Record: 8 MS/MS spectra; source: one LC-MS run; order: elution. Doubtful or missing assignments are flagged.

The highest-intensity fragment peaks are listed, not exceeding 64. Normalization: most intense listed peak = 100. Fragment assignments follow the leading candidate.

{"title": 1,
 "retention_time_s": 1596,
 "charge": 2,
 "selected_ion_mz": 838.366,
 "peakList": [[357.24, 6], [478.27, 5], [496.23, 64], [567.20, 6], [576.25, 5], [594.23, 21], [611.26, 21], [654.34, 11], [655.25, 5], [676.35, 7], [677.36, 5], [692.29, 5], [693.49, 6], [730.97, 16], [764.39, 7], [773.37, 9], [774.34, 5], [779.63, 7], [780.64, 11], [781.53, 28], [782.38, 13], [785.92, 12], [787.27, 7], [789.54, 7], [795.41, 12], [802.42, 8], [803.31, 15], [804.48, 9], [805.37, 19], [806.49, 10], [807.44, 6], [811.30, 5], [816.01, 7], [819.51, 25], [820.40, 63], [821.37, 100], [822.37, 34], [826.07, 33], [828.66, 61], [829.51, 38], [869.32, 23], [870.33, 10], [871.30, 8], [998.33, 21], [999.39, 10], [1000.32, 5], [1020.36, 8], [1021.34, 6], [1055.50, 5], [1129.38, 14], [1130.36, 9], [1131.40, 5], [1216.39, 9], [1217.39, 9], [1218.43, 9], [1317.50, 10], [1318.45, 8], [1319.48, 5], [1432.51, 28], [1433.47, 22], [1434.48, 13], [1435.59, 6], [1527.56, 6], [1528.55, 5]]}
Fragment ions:
* 567.20 = y4
* 654.34 = y5 +S
* 869.32 = y7 +SQ
* 998.33 = y8 +E
* 1129.38 = y9 +M
* 1216.39 = y10 +S
* 1317.50 = y11 +T
* 1432.51 = y12 +D
* 357.24 = b3 +IKD
* 676.35 = b6 +TSM
* 805.37 = b7 +E
* 1020.36 = b9 +SQ
* 1527.56 = b13
* 787.27 = b7-H2O
* 828.66 = precursor-H2O²⁺
* 655.25 = y5+i
* 806.49 = b7+i
* 870.33 = y7+i
* 999.39 = y8+i
* 1021.34 = b9+i
* 1130.36 = y9+i
* 1318.45 = y11+i
* 1433.47 = y12+i
* 1528.55 = b13+i
Sequence: IKDTSMESQSC(cam)MEK with an M+2 precursor [99%]
Matched intensity: 32%
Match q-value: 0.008
Measured neutral mass: 1674.717 Da (M+2 peak)

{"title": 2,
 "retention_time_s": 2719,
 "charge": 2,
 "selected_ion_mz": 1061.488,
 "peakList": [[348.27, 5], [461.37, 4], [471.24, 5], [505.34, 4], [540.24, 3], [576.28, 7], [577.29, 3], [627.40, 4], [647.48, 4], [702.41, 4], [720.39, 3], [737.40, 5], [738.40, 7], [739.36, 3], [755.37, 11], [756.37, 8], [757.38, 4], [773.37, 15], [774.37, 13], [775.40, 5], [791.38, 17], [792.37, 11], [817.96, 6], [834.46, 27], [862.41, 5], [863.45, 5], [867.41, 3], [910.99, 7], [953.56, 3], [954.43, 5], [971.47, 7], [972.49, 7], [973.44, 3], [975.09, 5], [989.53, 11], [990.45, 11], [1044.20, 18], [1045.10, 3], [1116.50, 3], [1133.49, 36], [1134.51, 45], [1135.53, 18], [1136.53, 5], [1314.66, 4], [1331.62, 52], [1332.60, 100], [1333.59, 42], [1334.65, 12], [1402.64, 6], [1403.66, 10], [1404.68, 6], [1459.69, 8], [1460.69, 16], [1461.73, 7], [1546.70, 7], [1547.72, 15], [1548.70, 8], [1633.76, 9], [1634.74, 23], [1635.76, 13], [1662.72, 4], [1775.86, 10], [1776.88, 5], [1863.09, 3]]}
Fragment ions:
* 348.27 = y4
* 461.37 = y5 +I
* 647.48 = y7 +AD
* 775.40 = y8 +Q
* 862.41 = y9 +S
* 1133.49 = y11 +PC(pam)
* 1331.62 = y13 +PT
* 1402.64 = y14 +A
* 1459.69 = y15 +G
* 1633.76 = y17 +SS
* 720.39 = b8
* 791.38 = b9 +A
* 989.53 = b11 +PT
* 1116.50 = y11-NH3
* 1314.66 = y13-NH3
* 471.24 = b5-H2O
* 702.41 = b8-H2O
* 773.37 = b9-H2O
* 971.47 = b11-H2O
* 972.49 = b11-NH3
* 792.37 = b9+i
* 973.44 = b11-NH3+i
Sequence: SSQSVSSGAPTPC(pam)SQADISGGK [75%] / something unlisted [25%]
Measured neutral mass: 2120.961 Da

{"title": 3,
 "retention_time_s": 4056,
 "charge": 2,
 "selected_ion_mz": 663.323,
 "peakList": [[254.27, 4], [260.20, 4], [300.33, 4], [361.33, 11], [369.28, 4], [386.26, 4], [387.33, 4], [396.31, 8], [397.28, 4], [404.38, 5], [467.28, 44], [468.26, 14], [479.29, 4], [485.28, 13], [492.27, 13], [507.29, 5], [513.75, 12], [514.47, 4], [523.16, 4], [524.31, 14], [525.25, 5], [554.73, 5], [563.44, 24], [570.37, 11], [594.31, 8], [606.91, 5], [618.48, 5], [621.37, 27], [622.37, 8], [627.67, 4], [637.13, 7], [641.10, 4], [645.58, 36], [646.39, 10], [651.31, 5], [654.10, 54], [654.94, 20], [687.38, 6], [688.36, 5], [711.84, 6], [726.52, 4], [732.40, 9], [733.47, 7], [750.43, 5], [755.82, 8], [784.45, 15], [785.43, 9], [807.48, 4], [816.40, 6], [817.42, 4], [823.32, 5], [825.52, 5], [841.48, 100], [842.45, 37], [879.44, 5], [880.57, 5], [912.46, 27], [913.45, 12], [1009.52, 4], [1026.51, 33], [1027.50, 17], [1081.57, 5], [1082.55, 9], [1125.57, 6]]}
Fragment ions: no assignments
Sequence: no peptide assigned
Measured neutral mass: 1324.631 Da

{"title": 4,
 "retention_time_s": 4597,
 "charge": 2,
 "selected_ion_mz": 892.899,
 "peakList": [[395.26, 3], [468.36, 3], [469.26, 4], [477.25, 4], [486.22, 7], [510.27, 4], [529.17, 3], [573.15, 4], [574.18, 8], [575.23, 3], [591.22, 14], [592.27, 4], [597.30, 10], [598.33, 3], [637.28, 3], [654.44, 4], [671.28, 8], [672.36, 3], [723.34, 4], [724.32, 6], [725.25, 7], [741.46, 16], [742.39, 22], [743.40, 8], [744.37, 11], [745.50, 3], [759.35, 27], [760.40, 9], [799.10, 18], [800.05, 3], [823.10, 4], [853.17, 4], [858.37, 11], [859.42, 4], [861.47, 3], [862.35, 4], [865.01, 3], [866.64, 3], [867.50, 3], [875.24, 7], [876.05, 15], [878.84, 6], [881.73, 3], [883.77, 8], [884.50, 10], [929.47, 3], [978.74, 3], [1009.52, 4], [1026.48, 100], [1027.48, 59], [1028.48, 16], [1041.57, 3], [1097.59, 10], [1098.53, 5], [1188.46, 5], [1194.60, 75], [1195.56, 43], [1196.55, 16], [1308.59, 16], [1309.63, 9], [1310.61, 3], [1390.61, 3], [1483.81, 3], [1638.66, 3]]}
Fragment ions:
* 395.26 = y3 +FTK
* 510.27 = y4 +D
* 597.30 = y5 +S
* 744.37 = y6 +F
* 858.37 = y7 +N
* 929.47 = y8 +A
* 1026.48 = y9 +P
* 1097.59 = y10 +A
* 1194.60 = y11 +P
* 1308.59 = y12 +N
* 799.10 = y14²⁺ +NC(pam)
* 477.25 = b4
* 591.22 = b5 +N
* 759.35 = b7 +PA
* 1041.57 = b10 +PAN
* 1188.46 = b11 +F
* 1390.61 = b13 +SD
* 1638.66 = b15 +FT
* 1009.52 = y9-NH3
* 573.15 = b5-H2O
* 574.18 = b5-NH3
* 671.28 = b6-NH3
* 741.46 = b7-H2O
* 575.23 = b5-NH3+i
* 592.27 = b5+i
* 598.33 = y5+i
* 672.36 = b6-NH3+i
* 745.50 = y6+i
* 760.40 = b7+i
* 859.42 = y7+i
* 1027.48 = y9+i
* 1098.53 = y10+i
* 1195.56 = y11+i
* 1309.63 = y12+i
Sequence: TSNC(pam)NPAPANFSDFTK [70%] / something unlisted [30%]
Measured neutral mass: 1783.783 Da

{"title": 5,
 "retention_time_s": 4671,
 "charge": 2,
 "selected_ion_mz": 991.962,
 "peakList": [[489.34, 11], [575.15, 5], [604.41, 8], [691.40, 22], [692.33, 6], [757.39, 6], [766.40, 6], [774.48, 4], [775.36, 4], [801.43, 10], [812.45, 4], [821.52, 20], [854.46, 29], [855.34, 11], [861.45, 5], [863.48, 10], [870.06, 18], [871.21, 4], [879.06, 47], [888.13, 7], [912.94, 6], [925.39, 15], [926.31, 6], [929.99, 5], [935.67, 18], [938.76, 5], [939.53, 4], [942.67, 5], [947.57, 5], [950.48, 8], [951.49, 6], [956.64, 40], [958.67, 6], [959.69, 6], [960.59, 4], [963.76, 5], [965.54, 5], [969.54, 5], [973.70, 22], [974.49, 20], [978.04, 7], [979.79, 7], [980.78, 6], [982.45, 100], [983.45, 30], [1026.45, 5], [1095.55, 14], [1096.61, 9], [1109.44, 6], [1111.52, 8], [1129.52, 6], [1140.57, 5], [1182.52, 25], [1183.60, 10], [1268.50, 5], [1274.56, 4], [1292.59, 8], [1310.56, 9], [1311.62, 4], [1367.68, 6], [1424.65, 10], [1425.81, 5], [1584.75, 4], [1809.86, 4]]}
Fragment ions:
* 489.34 = y5
* 604.41 = y6 +D
* 691.40 = y7 +S
* 854.46 = y8 +Y
* 925.39 = y9 +A
* 982.45 = y10 +G
* 1095.55 = y11 +I
* 1182.52 = y12 +S
* 1310.56 = y13 +Q
* 1367.68 = y14 +G
* 1424.65 = y15 +G
* 1584.75 = y16 +C(cam)
* 821.52 = y17²⁺ +G
* 879.06 = y18²⁺ +N(deam)
* 935.67 = y19²⁺ +L
* 801.43 = b8
* 1129.52 = b12
* 965.54 = y10-NH3
* 870.06 = y18-H2O²⁺
* 1111.52 = b12-H2O
* 1274.56 = b13-H2O
* 692.33 = y7+i
* 855.34 = y8+i
* 926.31 = y9+i
* 1096.61 = y11+i
* 1183.60 = y12+i
* 1311.62 = y13+i
* 1425.81 = y15+i
Sequence: ILN(deam)GC(cam)GGQSIGAYSDSAGVR [95%]
Matched intensity: 60%
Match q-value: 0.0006
Measured neutral mass: 1981.909 Da

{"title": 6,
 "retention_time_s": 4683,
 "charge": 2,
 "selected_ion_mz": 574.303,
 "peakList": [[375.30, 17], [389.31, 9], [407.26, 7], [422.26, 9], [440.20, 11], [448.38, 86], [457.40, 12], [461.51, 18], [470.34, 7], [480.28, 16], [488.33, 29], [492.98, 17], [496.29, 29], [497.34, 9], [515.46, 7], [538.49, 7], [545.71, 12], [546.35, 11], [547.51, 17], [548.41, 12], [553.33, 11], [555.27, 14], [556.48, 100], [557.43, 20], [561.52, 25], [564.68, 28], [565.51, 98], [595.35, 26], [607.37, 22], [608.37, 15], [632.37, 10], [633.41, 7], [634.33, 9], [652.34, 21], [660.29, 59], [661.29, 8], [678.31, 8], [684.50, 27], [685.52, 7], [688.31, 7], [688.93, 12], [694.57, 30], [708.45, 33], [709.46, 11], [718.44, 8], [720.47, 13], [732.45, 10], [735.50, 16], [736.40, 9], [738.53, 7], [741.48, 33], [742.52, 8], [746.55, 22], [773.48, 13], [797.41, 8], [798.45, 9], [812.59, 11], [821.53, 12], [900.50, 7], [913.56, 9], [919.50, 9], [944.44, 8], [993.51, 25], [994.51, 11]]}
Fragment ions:
* 496.29 = y4
* 595.35 = y5 +V
* 708.45 = y6 +L
* 821.53 = y7 +L
* 993.51 = y9 +N(deam)G
* 440.20 = b5
* 553.33 = b6 +L
* 652.34 = b7 +V
* 944.44 = b9 +YE
* 422.26 = b5-H2O
* 797.41 = b8-H2O
* 798.45 = b8-NH3
* 565.51 = precursor-H2O²⁺
* 497.34 = y4+i
* 709.46 = y6+i
* 994.51 = y9+i
Sequence: GPN(deam)GLLVYEGK [98%]
Matched intensity: 28%
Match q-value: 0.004
Measured neutral mass: 1146.591 Da

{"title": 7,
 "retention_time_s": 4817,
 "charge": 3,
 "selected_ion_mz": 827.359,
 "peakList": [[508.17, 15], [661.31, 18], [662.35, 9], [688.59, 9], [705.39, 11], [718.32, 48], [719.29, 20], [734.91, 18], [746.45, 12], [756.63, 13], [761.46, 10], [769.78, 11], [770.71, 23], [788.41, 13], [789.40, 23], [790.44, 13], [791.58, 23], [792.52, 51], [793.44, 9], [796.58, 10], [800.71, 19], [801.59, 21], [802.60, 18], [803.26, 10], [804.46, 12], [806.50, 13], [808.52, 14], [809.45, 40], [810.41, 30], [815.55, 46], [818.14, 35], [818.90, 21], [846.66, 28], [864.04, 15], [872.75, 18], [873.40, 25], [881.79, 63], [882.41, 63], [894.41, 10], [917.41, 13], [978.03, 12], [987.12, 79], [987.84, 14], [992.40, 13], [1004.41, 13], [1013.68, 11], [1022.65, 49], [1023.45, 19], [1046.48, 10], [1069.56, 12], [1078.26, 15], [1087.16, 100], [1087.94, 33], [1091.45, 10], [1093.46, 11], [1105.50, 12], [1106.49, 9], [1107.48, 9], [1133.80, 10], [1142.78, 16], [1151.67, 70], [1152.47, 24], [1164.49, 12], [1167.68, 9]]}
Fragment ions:
* 508.17 = y4
* 718.32 = y6 +PI
* 789.40 = y7 +A
* 917.41 = y8 +K
* 1046.48 = y9 +E
* 796.58 = y14²⁺
* 788.41 = b8
* 881.79 = b17²⁺
* 987.12 = b19²⁺ +PI
* 1022.65 = b20²⁺ +A
* 1087.16 = b21²⁺ +E
* 1151.67 = b22²⁺ +E
* 719.29 = y6+i
* 790.44 = y7+i
Sequence: TTN(deam)GDNALTEGTEEEKAPIAEEC(cam) [75%] / TTNGDN(deam)ALTEGTEEEKAPIAEEC(cam) [15%]
Measured neutral mass: 2479.055 Da

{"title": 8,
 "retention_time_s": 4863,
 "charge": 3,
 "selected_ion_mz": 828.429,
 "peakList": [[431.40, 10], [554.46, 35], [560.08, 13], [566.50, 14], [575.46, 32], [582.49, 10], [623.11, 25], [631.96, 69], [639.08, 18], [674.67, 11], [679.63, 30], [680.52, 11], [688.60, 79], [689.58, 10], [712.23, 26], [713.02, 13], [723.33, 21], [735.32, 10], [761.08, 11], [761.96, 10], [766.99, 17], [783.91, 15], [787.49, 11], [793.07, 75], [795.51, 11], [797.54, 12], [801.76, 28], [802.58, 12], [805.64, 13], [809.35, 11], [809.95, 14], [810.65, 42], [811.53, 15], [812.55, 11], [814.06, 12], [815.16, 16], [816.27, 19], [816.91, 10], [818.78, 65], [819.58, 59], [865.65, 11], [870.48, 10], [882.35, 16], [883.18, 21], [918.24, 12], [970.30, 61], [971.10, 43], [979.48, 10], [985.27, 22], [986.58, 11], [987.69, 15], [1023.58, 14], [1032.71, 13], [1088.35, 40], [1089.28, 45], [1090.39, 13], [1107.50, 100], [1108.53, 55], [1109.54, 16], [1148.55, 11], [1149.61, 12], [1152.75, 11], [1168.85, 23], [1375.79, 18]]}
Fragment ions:
* 735.32 = y6
* 1107.50 = y10
* 554.46 = y10²⁺
* 1149.61 = b13
* 575.46 = b13²⁺
* 631.96 = b14²⁺ +L
* 1375.79 = b15 +I
* 688.60 = b15²⁺
* 787.49 = b17²⁺ +PT
* 918.24 = b20²⁺ +SSS
* 1088.35 = b23²⁺ +NNI
* 1168.85 = b24²⁺ +C(cam)
* 566.50 = b13-H2O²⁺
* 865.65 = b19-H2O²⁺
* 1108.53 = y10+i
Sequence: SLGGHTGGVNAVVLIPTSSSNNIC(cam)K with an M+1 precursor [90%]
Matched intensity: 34%
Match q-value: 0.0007
Measured neutral mass: 2482.265 Da (M+1 peak)

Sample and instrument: The sample originates from Magallana gigas. The sample: material: gill mitochondria; extract: phosphoprotein-enriched mitochondrial proteins. Peptides were produced with trypsin as the protease. Fragmented by CID. Fragment m/z values are accurate only to about 0.5.